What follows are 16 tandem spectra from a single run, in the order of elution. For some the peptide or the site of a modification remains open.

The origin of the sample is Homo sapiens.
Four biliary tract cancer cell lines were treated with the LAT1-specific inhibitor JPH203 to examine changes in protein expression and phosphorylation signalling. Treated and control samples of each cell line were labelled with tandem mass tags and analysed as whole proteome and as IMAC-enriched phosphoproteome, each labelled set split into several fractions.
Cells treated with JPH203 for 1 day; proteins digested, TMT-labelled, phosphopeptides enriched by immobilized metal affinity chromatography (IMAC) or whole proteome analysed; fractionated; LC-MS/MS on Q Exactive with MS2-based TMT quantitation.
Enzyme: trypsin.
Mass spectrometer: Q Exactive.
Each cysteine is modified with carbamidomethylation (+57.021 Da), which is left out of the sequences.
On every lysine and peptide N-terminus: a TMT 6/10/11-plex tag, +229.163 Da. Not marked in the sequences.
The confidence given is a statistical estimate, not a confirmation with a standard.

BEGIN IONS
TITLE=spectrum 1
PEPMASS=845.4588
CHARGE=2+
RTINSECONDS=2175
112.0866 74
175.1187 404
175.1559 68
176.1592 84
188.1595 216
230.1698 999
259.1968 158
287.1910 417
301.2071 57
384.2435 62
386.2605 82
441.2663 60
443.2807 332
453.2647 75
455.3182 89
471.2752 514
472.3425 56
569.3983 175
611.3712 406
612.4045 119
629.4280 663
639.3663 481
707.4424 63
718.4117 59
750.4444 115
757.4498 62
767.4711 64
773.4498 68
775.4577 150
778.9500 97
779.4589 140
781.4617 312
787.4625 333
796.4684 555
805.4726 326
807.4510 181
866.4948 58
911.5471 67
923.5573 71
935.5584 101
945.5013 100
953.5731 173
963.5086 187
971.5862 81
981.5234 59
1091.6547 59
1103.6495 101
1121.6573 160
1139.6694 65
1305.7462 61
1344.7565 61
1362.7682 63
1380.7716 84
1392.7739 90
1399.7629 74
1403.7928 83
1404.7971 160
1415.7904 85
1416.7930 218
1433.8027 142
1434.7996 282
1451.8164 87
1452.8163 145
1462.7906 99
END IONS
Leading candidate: GPSPAPASS[Phospho]PKR
Est. probability: 95%
Runners-up: none close
Chemical formula: C65[13C]8H123N18[15N]2O23P; Calculated mass: 1688.9017 Da; Backbone bonds with an ion: 7 of 11; Residues the ladder does not order: P4-A5, P6-A7, S8-S9, P10-K11
Labelled peaks:
mz,ion
175.1187,y1 +R
629.4280,y3 +PK
287.1910,b1 +G
384.2435,b2 +P
471.2752,b3 +S
639.3663,b5 +PA
807.4510,b7 +PA
612.4045,y3-NH3
953.5731,y7-H3PO4
1121.6573,y9-H3PO4
1305.7462,y11-H3PO4
453.2647,b3-H2O
718.4117,b6-H2O
963.5086,b9-H3PO4
259.1968,a1
443.2807,a3
611.3712,a5
779.4589,a7
796.4684,prec-H3PO4++
455.3182,int. PK
112.0866,immonium R-NH3
230.1698,tag ion

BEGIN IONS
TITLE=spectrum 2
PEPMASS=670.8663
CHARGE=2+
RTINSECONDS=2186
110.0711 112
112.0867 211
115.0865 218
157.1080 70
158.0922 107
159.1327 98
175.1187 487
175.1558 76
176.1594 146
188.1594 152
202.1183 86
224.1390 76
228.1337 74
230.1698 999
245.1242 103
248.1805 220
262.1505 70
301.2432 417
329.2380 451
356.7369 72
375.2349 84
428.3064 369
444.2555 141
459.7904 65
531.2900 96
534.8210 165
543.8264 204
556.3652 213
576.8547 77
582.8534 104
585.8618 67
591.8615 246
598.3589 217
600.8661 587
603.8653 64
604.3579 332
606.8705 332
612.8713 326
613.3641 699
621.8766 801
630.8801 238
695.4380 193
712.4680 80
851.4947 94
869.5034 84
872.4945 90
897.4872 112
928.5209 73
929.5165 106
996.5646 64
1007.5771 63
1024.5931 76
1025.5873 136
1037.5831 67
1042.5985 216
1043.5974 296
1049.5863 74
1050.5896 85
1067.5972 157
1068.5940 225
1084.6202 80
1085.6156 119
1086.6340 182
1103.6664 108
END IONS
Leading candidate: VVQRSS[Phospho]LSR
Est. probability: 80%
Runners-up: VVQRS[Phospho]SLSR (15%)
Labelled peaks (first sequence):
mz,ion
175.1187,y1 +R
262.1505,y2 +S
375.2349,y3 +L
329.2380,b1 +V
428.3064,b2 +V
556.3652,b3 +Q
712.4680,b4 +R
356.7369,b4++
157.1080,y1-H2O
158.0922,y1-NH3
245.1242,y2-NH3
444.2555,y4-H3PO4
531.2900,y5-H3PO4
695.4380,b4-NH3
534.8210,b8-H3PO4++
301.2432,a1
621.8766,prec-H3PO4++
112.0867,immonium R-NH3
230.1698,tag ion

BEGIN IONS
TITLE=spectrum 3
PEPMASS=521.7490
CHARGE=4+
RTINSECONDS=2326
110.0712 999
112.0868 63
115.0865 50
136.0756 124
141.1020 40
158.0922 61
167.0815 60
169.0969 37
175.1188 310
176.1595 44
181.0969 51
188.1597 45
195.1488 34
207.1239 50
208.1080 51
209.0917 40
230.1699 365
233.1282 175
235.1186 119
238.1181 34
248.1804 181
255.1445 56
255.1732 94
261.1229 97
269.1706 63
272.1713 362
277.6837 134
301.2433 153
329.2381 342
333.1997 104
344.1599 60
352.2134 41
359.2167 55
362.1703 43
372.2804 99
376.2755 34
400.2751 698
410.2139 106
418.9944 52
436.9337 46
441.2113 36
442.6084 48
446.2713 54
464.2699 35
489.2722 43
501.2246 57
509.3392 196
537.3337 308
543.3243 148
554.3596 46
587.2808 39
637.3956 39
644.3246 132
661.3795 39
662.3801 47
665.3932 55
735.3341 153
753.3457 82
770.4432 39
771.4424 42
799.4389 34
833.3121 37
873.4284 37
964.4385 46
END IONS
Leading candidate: VAHQPPYTQPHCS[Phospho]PR
Est. probability: 99%
Runners-up: none close
Chemical formula: C85[13C]4H136N26[15N]O27PS; Calculated mass: 2082.9662 Da; Backbone bonds with an ion: 7 of 14; Residues the ladder does not order: P5-Q9, P10-S13
Labelled peaks:
mz,ion
175.1188,y1 +R
272.1713,y2 +P
833.3121,y6
329.2381,b1 +V
400.2751,b2 +A
537.3337,b3 +H
269.1706,b3++
665.3932,b4 +Q
333.1997,b4++
158.0922,y1-NH3
255.1445,y2-NH3
501.2246,y4-H3PO4
735.3341,y6-H3PO4
964.4385,y8-H3PO4
301.2433,a1
372.2804,a2
509.3392,a3
637.3956,a4
207.1239,int. PH-CO
233.1282,int. PY-CO
235.1186,int. PH
261.1229,int. PY
344.1599,int. PYT-H2O
362.1703,int. PYT
587.2808,int. PPYTQ
110.0712,immonium H
112.0868,immonium R-NH3
136.0756,immonium Y
230.1699,tag ion

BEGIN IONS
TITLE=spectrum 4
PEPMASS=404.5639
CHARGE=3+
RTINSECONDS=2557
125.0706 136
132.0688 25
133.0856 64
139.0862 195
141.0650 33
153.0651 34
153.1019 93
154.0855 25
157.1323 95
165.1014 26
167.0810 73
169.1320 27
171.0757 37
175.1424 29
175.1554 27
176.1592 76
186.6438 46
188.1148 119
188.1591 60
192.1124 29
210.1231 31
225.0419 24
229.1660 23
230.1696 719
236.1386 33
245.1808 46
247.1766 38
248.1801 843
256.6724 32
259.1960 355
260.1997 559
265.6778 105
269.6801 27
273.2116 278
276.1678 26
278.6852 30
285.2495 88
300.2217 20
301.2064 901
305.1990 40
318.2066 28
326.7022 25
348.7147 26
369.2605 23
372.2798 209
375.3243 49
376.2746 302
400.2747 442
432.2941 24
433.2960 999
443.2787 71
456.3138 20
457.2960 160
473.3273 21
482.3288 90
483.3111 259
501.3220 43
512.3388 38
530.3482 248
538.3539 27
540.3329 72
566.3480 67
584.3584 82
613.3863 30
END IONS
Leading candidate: AVTT[Phospho]PGK
Est. probability: 95%
Runners-up: none close
Chemical formula: C45[13C]8H93N10[15N]2O17P; Calculated mass: 1210.6728 Da; Backbone bonds with an ion: 6 of 6; Residues the ladder does not order: none
Labelled peaks:
mz,ion
376.2746,y1 +K
433.2960,y2 +G
530.3482,y3 +P
265.6778,y3++
301.2064,b1 +A
400.2747,b2 +V
501.3220,b3 +T
512.3388,y3-H2O
613.3863,y4-H3PO4
483.3111,b3-H2O
584.3584,b4-H3PO4
273.2116,a1
372.2798,a2
473.3273,a3
230.1696,tag ion

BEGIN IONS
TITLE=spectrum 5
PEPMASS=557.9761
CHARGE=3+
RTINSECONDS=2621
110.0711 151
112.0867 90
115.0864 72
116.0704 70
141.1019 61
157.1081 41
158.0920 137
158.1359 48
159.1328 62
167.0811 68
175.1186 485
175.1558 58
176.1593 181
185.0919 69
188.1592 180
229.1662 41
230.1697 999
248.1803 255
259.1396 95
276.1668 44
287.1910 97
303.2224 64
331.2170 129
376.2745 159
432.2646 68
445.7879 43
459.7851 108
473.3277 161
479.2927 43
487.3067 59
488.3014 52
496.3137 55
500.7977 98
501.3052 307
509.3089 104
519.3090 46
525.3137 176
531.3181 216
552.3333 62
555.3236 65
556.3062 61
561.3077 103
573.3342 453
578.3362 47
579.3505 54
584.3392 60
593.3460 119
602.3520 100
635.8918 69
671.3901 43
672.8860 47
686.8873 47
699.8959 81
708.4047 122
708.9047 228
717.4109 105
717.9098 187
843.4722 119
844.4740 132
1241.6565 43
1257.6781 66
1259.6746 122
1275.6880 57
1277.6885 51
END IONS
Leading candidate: TTEKT[Phospho]PSLTR
Est. probability: 99%
Runners-up: none close
Chemical formula: C63[13C]8H125N16[15N]2O25P; Calculated mass: 1670.9010 Da; Backbone bonds with an ion: 7 of 9; Residues the ladder does not order: P6-L8
Labelled peaks:
mz,ion
175.1186,y1 +R
276.1668,y2 +T
573.3342,y5 +PSL
556.3062,y7++ +KT[Phospho]
331.2170,b1 +T
432.2646,b2 +T
561.3077,b3 +E
459.7851,b4++ +K
157.1081,y1-H2O
158.0920,y1-NH3
259.1396,y2-NH3
555.3236,y5-H2O
501.3052,b5-H3PO4++
593.3460,b7-H3PO4++
303.2224,a1
525.3137,prec-H3PO4+++
112.0867,immonium R-NH3
230.1697,tag ion

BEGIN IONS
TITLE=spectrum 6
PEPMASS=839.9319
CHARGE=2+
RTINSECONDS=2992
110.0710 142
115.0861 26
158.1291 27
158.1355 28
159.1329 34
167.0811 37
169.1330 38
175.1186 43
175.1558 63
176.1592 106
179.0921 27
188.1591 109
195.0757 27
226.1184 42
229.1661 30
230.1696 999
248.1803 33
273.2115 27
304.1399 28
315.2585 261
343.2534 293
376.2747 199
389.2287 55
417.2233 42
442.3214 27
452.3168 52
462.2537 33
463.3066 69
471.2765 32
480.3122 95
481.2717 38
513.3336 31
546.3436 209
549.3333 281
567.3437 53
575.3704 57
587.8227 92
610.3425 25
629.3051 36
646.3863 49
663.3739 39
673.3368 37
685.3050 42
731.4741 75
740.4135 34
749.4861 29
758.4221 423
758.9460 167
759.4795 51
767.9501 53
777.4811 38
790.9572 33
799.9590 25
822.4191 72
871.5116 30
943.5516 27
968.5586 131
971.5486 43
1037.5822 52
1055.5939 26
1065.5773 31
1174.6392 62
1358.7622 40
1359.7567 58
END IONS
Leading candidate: IHS[Phospho]PIPDM[Oxidation]SK
Est. probability: 99%
Runners-up: none close
Chemical formula: C65[13C]8H122N15[15N]2O23PS; Calculated mass: 1677.8567 Da; Backbone bonds with an ion: 6 of 9; Residues the ladder does not order: S3-I5, P6-D7
Labelled peaks:
mz,ion
376.2747,y1 +K
463.3066,y2 +S
610.3425,y3 +M[Oxidation]
822.4191,y5 +PD
343.2534,b1 +I
480.3122,b2 +H
546.3436,y3-CH4SO
758.4221,y5-CH4SO
871.5116,y6-CH4SO
968.5586,y7-CH4SO
549.3333,b3-H3PO4
629.3051,b3-H2O
646.3863,b4-H3PO4
971.5486,b7-H3PO4
315.2585,a1
452.3168,a2
110.0710,immonium H
230.1696,tag ion

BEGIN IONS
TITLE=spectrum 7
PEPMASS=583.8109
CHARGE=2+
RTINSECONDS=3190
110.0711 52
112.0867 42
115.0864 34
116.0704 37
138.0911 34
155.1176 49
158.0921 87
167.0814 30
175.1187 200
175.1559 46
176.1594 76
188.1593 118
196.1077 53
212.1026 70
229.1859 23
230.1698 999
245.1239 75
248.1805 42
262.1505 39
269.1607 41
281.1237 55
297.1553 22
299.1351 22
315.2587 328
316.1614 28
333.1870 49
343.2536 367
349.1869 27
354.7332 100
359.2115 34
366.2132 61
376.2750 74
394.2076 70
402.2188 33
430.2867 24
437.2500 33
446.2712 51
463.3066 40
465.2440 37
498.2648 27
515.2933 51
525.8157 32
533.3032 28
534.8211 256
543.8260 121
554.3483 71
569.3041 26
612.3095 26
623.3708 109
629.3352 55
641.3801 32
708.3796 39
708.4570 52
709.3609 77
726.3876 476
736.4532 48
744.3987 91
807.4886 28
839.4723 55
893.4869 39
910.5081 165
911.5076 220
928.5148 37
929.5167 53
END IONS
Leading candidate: LPNS[Phospho]IASR
Est. probability: 99%
Runners-up: none close
Chemical formula: C44[13C]4H85N13[15N]O17P; Calculated mass: 1165.6059 Da; Backbone bonds with an ion: 6 of 7; Residues the ladder does not order: P2-N3
Labelled peaks:
mz,ion
175.1187,y1 +R
262.1505,y2 +S
333.1870,y3 +A
446.2712,y4 +I
343.2536,b1 +L
554.3483,b3 +PN
158.0921,y1-NH3
245.1239,y2-NH3
316.1614,y3-NH3
515.2933,y5-H3PO4
629.3352,y6-H3PO4
726.3876,y7-H3PO4
623.3708,b4-H3PO4
736.4532,b5-H3PO4
807.4886,b6-H3PO4
315.2587,a1
534.8211,prec-H3PO4++
112.0867,immonium R-NH3
230.1698,tag ion

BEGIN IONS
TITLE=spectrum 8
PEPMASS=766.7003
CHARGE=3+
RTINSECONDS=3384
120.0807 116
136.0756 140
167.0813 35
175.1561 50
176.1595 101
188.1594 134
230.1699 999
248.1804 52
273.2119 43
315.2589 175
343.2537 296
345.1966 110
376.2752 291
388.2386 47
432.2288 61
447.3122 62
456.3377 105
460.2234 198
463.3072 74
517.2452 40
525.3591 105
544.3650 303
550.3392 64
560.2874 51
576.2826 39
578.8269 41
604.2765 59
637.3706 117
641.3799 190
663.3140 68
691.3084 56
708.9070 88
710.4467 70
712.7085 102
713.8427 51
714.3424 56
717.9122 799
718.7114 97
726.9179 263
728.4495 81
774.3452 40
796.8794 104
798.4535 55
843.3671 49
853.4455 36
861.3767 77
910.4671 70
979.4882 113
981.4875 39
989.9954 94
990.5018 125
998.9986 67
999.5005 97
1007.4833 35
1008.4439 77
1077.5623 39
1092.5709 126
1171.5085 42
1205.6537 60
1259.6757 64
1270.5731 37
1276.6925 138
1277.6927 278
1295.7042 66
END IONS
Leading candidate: DDGSSM[Oxidation]S[Phospho]FYVRPSPAK
Est. probability: 50%
Runners-up: DDGSSM[Oxidation]SFY[Phospho]VRPSPAK (35%); DDGSSM[Oxidation]SFYVRPS[Phospho]PAK (10%)
Labelled peaks (first sequence):
mz,ion
376.2752,y1 +K
447.3122,y2 +A
544.3650,y3 +P
728.4495,y5 +PS
345.1966,b1 +D
460.2234,b2 +D
517.2452,b3 +G
604.2765,b4 +S
691.3084,b5 +S
774.3452,b6-CH4SO
432.2288,a2
576.2826,a4
663.3140,a5
120.0807,immonium F
136.0756,immonium Y
230.1699,tag ion

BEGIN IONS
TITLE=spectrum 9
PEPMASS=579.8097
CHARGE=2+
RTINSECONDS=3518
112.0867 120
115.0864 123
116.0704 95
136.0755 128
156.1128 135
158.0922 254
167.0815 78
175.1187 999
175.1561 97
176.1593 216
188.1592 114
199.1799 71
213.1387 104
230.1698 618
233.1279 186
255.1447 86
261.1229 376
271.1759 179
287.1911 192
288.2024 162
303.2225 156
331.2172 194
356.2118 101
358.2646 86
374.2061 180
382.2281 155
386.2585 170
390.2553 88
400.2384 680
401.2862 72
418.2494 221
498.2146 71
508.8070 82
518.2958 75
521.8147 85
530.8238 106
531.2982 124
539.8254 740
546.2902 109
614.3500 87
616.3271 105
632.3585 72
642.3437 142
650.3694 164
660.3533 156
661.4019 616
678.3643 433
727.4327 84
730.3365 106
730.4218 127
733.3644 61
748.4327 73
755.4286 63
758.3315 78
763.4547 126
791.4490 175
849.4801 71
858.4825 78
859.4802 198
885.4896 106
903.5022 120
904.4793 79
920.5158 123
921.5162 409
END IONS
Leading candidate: TS[Phospho]PYILR
Est. probability: 99%
Runners-up: none close
Chemical formula: C47[13C]4H85N11[15N]O16P; Calculated mass: 1157.6049 Da; Backbone bonds with an ion: 5 of 6; Residues the ladder does not order: P3-Y4
Labelled peaks:
mz,ion
175.1187,y1 +R
288.2024,y2 +L
401.2862,y3 +I
661.4019,y5 +PY
331.2172,b1 +T
498.2146,b2 +S[Phospho]
758.3315,b4 +PY
158.0922,y1-NH3
271.1759,y2-NH3
730.4218,y6-H3PO4
400.2384,b2-H3PO4
660.3533,b4-H3PO4
303.2225,a1
730.3365,a4
530.8238,prec-H3PO4++
374.2061,int. PYI
112.0867,immonium R-NH3
136.0755,immonium Y
230.1698,tag ion

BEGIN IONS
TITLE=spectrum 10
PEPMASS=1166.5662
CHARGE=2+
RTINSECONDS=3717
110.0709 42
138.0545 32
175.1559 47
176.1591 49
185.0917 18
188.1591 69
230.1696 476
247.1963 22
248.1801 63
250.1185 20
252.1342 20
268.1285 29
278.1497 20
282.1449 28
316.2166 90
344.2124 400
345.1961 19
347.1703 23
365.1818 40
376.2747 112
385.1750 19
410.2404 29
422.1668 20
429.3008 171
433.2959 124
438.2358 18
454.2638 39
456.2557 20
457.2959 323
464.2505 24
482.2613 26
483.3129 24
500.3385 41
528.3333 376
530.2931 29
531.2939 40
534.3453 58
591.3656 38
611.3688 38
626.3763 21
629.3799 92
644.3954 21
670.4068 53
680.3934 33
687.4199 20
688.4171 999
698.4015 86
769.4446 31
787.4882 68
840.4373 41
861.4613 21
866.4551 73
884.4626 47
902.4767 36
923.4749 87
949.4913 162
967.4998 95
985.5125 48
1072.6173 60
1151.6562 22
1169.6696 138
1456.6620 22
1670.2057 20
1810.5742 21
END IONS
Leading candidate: NLATS[Phospho]ADT[Phospho]PPSTVPGTGK
Est. probability: 95%
Runners-up: none close
Chemical formula: C88[13C]8H162N22[15N]2O38P2; Calculated mass: 2331.1166 Da; Backbone bonds with an ion: 12 of 17; Residues the ladder does not order: S5-T8, P10-T12
Labelled peaks:
mz,ion
376.2747,y1 +K
433.2959,y2 +G
534.3453,y3 +T
591.3656,y4 +G
688.4171,y5 +P
787.4882,y6 +V
1072.6173,y9 +PST
1169.6696,y10 +P
344.2124,b1 +N
457.2959,b2 +L
528.3333,b3 +A
629.3799,b4 +T
670.4068,y5-H2O
1151.6562,y10-H2O
611.3688,b4-H2O
698.4015,b5-H3PO4
769.4446,b6-H3PO4
884.4626,b7-H3PO4
316.2166,a1
429.3008,a2
500.3385,a3
185.0917,int. PS
282.1449,int. PPS
482.2613,int. PPSTV
230.1696,tag ion

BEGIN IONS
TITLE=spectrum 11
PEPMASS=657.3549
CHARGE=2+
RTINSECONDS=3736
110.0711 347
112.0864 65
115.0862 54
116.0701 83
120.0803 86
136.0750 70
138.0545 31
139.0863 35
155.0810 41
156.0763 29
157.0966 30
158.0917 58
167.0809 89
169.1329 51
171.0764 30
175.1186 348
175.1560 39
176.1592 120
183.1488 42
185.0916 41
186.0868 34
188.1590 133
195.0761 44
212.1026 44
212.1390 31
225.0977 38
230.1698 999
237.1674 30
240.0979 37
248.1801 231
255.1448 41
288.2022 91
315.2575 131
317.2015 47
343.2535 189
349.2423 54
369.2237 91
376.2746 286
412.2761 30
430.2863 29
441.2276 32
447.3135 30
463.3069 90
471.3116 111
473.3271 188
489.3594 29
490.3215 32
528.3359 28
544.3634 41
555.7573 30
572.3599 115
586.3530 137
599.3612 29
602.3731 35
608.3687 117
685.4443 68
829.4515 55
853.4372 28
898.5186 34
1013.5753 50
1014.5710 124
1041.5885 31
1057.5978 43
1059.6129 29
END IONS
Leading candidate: IQTLTS[Phospho]SVR
Est. probability: 50%
Runners-up: IQTLT[Phospho]SSVR (25%); IQTLTSS[Phospho]VR (25%)
Labelled peaks (first sequence):
mz,ion
175.1186,y1 +R
343.2535,b1 +I
471.3116,b2 +Q
572.3599,b3 +T
685.4443,b4 +L
158.0917,y1-NH3
315.2575,a1
544.3634,a3
608.3687,prec-H3PO4++
112.0864,immonium R-NH3
230.1698,tag ion

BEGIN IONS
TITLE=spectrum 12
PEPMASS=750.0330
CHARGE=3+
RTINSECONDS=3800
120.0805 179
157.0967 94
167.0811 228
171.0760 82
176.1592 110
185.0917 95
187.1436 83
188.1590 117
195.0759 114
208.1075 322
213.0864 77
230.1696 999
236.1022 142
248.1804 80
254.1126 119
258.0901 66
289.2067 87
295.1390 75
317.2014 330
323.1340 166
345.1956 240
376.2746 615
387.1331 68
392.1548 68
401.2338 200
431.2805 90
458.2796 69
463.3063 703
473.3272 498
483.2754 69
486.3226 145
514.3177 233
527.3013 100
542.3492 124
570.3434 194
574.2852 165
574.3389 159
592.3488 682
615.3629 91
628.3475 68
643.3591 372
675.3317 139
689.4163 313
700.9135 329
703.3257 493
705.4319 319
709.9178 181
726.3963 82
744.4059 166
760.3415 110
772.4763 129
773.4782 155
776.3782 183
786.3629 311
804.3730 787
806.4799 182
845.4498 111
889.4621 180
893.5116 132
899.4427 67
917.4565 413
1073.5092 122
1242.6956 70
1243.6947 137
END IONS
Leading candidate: SPCETISS[Phospho]PSSTLESK
Est. probability: 80%
Runners-up: SPCETIS[Phospho]SPSSTLESK (10%); SPCETISSPS[Phospho]STLESK (5%)
Labelled peaks (first sequence):
mz,ion
376.2746,y1 +K
463.3063,y2 +S
592.3488,y3 +E
705.4319,y4 +L
806.4799,y5 +T
893.5116,y6 +S
317.2014,b1 +S
574.2852,b3 +PC
703.3257,b4 +E
804.3730,b5 +T
917.4565,b6 +I
574.3389,y3-H2O
786.3629,b5-H2O
899.4427,b6-H2O
1073.5092,b8-H3PO4
289.2067,a1
675.3317,a4
776.3782,a5
889.4621,a6
157.0967,int. PS-CO
167.0811,int. PS-H2O
185.0917,int. PS
258.0901,int. PC
387.1331,int. PCE
230.1696,tag ion

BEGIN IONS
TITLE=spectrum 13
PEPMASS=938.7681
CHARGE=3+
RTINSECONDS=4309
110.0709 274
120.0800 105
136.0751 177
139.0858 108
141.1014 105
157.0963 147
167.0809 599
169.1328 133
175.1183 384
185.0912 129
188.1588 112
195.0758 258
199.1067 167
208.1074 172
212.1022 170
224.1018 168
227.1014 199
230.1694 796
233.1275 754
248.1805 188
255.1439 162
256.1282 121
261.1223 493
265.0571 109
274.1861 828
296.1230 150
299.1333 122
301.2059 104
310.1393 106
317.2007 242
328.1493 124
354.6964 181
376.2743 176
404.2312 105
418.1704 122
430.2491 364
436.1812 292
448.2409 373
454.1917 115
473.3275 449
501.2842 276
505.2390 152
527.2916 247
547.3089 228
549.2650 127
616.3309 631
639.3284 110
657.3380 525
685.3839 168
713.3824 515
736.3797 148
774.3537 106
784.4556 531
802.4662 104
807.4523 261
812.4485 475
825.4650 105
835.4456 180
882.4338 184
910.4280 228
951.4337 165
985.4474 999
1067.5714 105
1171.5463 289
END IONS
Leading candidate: SMVS[Phospho]PVPS[Phospho]PTGTISVPNSCPASPR
Est. probability: 75%
Runners-up: SMVS[Phospho]PVPSPTGT[Phospho]ISVPNSCPASPR (10%); SMVS[Phospho]PVPSPT[Phospho]GTISVPNSCPASPR (10%)
Labelled peaks (first sequence):
mz,ion
175.1183,y1 +R
527.2916,y5
774.3537,y7 +SC
985.4474,y9 +PN
1171.5463,y11 +SV
317.2007,b1 +S
448.2409,b2 +M
547.3089,b3 +V
910.4280,b6 +S[Phospho]PV
255.1439,y2-NH3
616.3309,b4-H3PO4
713.3824,b5-H3PO4
812.4485,b6-H3PO4
882.4338,a6
256.1282,int. PTG
299.1333,int. PNS
230.1694,tag ion

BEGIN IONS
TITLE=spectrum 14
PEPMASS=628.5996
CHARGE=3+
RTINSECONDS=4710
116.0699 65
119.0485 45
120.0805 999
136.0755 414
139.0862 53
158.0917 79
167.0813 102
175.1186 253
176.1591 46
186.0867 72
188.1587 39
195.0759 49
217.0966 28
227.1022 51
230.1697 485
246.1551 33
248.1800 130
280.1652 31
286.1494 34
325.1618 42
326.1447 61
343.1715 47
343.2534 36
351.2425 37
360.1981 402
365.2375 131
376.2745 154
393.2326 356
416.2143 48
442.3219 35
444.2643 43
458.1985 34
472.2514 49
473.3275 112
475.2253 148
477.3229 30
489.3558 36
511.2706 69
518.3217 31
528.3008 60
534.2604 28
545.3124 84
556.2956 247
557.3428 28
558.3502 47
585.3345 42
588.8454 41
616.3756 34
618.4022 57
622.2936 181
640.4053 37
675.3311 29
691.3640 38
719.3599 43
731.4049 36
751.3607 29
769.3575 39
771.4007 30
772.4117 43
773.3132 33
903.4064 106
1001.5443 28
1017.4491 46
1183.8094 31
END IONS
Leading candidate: YYYS[Phospho]DNFFDGQR
Est. probability: 99%
Runners-up: none close
Chemical formula: C81[13C]4H112N18[15N]O28P; Calculated mass: 1882.7766 Da; Backbone bonds with an ion: 8 of 11; Residues the ladder does not order: S4-N6, G10-Q11
Labelled peaks:
mz,ion
175.1186,y1 +R
360.1981,y3 +GQ
475.2253,y4 +D
622.2936,y5 +F
769.3575,y6 +F
393.2326,b1 +Y
556.2956,b2 +Y
719.3599,b3 +Y
158.0917,y1-NH3
286.1494,y2-NH3
343.1715,y3-NH3
458.1985,y4-NH3
903.4064,b5-H3PO4
1017.4491,b6-H3PO4
365.2375,a1
528.3008,a2
691.3640,a3
186.0867,int. GQ
120.0805,immonium F
136.0755,immonium Y
230.1697,tag ion

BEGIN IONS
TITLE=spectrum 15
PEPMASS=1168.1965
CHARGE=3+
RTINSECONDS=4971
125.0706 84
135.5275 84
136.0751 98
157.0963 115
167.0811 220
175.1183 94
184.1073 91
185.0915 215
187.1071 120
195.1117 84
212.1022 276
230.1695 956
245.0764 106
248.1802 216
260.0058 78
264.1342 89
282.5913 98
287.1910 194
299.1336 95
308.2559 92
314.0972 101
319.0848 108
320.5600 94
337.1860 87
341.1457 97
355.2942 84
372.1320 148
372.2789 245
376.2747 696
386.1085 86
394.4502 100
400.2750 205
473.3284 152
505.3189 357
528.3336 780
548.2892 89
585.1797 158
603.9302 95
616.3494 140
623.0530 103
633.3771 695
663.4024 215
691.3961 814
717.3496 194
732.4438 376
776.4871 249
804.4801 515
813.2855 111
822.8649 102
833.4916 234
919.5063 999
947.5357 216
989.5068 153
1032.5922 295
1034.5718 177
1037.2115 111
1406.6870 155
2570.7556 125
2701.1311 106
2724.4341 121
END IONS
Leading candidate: GIQYIDLS[Phospho]SDSEDVVS[Phospho]PNCSNTVQEK
Est. probability: 30%
Runners-up: GIQYIDLSS[Phospho]DSEDVVS[Phospho]PNCSNTVQEK (30%); GIQYIDLSSDS[Phospho]EDVVS[Phospho]PNCSNTVQEK (15%); GIQYIDLS[Phospho]S[Phospho]DSEDVVSPNCSNTVQEK (5%)
Labelled peaks (first sequence):
mz,ion
376.2747,y1 +K
505.3189,y2 +E
633.3771,y3 +Q
732.4438,y4 +V
833.4916,y5 +T
947.5357,y6 +N
1034.5718,y7 +S
287.1910,b1 +G
400.2750,b2 +I
528.3336,b3 +Q
691.3961,b4 +Y
804.4801,b5 +I
919.5063,b6 +D
1032.5922,b7 +L
616.3494,y3-NH3
372.2789,a2
663.4024,a4
776.4871,a5
184.1073,int. PN-CO
212.1022,int. PN
245.0764,int. ED
372.1320,int. PNC
136.0751,immonium Y
230.1695,tag ion

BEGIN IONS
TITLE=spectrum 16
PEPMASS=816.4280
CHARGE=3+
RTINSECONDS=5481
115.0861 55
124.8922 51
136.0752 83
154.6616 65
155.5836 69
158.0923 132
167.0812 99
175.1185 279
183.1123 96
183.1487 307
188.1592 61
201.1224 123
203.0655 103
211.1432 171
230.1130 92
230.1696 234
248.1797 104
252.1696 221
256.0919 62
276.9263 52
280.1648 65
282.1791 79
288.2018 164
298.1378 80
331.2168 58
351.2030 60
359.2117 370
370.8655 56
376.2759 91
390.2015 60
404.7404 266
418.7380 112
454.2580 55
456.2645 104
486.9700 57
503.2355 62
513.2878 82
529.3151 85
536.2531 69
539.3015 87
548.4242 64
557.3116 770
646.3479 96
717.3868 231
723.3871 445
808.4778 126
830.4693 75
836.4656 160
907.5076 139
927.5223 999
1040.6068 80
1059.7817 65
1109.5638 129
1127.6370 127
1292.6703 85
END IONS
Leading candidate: EPTPS[Phospho]IASDISLPIATQELR
Est. probability: 95%
Runners-up: none close
Chemical formula: C101[13C]4H177N25[15N]O38P; Calculated mass: 2446.2559 Da; Backbone bonds with an ion: 11 of 19; Residues the ladder does not order: P4-I10, T16-E18
Labelled peaks:
mz,ion
175.1185,y1 +R
288.2018,y2 +L
646.3479,y5 +TQE
717.3868,y6 +A
830.4693,y7 +I
927.5223,y8 +P
1040.6068,y9 +L
1127.6370,y10 +S
359.2117,b1 +E
456.2645,b2 +P
557.3116,b3 +T
158.0923,y1-NH3
539.3015,b3-H2O
723.3871,b5-H3PO4
836.4656,b6-H3PO4
907.5076,b7-H3PO4
1109.5638,b9-H3PO4
331.2168,a1
529.3151,a3
183.1123,int. IS-H2O
183.1487,int. LP-CO
201.1224,int. IS
203.0655,int. SD
211.1432,int. LP
230.1130,int. TQ
282.1791,int. PIA
230.1696,tag ion